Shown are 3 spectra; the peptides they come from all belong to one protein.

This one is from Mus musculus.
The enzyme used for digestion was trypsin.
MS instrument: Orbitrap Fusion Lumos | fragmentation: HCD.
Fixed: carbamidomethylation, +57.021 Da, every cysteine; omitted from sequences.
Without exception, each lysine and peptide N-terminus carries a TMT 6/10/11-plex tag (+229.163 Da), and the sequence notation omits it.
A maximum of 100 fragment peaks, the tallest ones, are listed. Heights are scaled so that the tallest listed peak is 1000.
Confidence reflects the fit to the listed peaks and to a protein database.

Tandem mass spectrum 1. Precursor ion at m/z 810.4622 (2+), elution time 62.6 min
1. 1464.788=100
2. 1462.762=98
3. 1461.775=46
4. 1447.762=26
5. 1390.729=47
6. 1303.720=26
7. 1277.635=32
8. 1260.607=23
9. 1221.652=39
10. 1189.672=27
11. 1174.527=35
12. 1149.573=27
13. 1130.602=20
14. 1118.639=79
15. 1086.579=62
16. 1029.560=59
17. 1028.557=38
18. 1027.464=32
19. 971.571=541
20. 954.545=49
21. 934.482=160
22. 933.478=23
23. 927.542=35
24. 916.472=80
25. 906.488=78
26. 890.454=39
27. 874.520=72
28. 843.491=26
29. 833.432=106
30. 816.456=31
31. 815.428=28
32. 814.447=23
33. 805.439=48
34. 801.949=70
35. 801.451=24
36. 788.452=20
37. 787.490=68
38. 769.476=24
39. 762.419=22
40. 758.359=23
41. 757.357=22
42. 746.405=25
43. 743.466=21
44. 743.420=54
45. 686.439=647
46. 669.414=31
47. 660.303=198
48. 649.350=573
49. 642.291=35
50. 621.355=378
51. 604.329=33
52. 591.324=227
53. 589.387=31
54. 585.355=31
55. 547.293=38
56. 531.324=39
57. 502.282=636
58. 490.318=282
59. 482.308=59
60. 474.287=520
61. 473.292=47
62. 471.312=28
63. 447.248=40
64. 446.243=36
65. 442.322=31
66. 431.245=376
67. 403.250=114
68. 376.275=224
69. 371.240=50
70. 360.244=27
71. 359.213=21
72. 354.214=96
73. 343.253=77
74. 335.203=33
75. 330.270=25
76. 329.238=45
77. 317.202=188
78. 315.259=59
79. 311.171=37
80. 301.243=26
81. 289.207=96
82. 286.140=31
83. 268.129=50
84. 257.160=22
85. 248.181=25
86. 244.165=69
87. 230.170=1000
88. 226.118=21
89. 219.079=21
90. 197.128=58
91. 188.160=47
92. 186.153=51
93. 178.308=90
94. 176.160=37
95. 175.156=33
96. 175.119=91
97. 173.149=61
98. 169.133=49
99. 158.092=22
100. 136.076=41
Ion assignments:
y1 +K	376.275
y2 +N	490.318
y3 +V	589.387
y4 +P	686.439
y5 +T	787.490
y6 +S	874.520
y7 +P	971.571
y8 +F	1118.639
y9 +A	1189.672
y10 +N	1303.720
b1 +S	317.202
b2 +N	431.245
b3 +A	502.282
b4 +F	649.350
b5 +P	746.405
b6 +S	833.432
b7 +T	934.482
b9 +PV	1130.602
y2-NH3	473.292
y4-NH3	669.414
y5-H2O	769.476
y7-NH3	954.545
b6-H2O	815.428
b7-H2O	916.472
a1	289.207
a2	403.250
a3	474.287
a4	621.355
a6	805.439
a7	906.488
prec-H2O^2+	801.451
prec-NH3^2+	801.949
int(PV-CO)	169.133
int(PV)	197.128
int(PST-H2O)	268.129
int(PST)	286.140
int(PVN)	311.171
cleaved tag	230.170
Best hit: SNAFPSTPVNK, probability 0.99

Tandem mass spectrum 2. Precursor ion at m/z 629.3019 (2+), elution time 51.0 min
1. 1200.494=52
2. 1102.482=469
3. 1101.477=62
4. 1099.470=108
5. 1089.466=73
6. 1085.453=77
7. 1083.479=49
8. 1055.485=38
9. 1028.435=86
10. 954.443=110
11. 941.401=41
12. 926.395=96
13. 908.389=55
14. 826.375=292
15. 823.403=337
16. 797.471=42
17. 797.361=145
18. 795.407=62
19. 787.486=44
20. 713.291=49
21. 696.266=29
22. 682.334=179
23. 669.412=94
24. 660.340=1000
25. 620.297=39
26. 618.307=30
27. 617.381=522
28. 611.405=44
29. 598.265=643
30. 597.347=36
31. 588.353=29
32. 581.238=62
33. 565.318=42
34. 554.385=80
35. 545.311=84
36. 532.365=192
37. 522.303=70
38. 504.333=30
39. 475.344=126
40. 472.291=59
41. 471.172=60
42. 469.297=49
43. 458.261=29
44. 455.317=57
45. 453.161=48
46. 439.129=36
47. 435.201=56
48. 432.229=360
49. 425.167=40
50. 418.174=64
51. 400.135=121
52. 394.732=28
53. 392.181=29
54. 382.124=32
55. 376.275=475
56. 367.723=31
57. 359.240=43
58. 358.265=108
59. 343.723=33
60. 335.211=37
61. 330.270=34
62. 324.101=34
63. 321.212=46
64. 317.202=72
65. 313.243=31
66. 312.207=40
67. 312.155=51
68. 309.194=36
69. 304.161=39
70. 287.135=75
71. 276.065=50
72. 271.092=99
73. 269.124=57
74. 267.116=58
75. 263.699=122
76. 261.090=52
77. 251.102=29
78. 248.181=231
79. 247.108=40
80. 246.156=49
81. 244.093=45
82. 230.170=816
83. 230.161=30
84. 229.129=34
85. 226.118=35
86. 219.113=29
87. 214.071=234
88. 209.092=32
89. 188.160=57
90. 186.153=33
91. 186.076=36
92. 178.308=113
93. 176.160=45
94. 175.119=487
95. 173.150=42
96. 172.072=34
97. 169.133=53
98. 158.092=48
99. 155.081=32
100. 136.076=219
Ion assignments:
y1 +R	175.119
y2 +E	304.161
y3 +M	435.201
y4 +Y	598.265
y5 +D	713.291
y6 +I	826.375
y7 +D	941.401
b1 +S	317.202
b2 +D	432.229
b3 +I	545.311
b4 +D	660.340
b5 +Y	823.403
b6 +M	954.443
b7 +E	1083.479
y1-NH3	158.092
y2-NH3	287.135
y3-NH3	418.174
y4-NH3	581.238
y5-NH3	696.266
a5	795.407
a7	1055.485
prec-H2O^2+	620.297
int(IDY)	392.181
immonium Y	136.076
cleaved tag	230.170
Best hit: SDIDYMER, probability 0.99

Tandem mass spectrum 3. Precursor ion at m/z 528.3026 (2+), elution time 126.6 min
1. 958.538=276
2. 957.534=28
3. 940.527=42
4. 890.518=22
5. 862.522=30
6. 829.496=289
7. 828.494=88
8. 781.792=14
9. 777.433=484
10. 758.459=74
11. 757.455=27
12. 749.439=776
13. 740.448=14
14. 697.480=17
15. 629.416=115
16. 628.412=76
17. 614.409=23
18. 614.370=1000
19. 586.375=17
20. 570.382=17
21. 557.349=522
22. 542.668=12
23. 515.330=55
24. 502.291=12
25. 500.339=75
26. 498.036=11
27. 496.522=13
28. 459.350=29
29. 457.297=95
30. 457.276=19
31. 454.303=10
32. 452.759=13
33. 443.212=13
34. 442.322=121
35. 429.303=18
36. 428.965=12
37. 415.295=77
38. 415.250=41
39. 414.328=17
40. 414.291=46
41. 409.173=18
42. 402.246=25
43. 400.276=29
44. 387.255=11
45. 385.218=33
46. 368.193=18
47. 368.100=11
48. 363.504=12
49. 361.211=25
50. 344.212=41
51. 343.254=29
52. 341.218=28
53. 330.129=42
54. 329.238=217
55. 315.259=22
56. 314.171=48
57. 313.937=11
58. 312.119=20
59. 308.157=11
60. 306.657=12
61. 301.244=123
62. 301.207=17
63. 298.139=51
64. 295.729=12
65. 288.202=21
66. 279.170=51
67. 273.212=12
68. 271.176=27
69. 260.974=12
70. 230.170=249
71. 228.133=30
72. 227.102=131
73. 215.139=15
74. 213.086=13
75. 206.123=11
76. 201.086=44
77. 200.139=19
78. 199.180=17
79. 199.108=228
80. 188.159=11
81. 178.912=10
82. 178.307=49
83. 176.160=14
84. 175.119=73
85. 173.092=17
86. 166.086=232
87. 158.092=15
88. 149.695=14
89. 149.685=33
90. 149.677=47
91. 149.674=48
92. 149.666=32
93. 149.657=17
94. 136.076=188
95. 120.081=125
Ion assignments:
y1 +F	166.086
y2 +L	279.170
b1 +V	329.238
b2 +L	442.322
b3 +D	557.349
b4 +G	614.370
b5 +Y	777.433
b6 +L	890.518
a1	301.244
a2	414.328
a4	586.375
a5	749.439
a6	862.522
immonium F	120.081
immonium Y	136.076
cleaved tag	230.170
Best hit: VLDGYLF, probability 0.95

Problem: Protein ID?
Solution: Sucrase-isomaltase, intestinal (Mgam, A0A571BF69).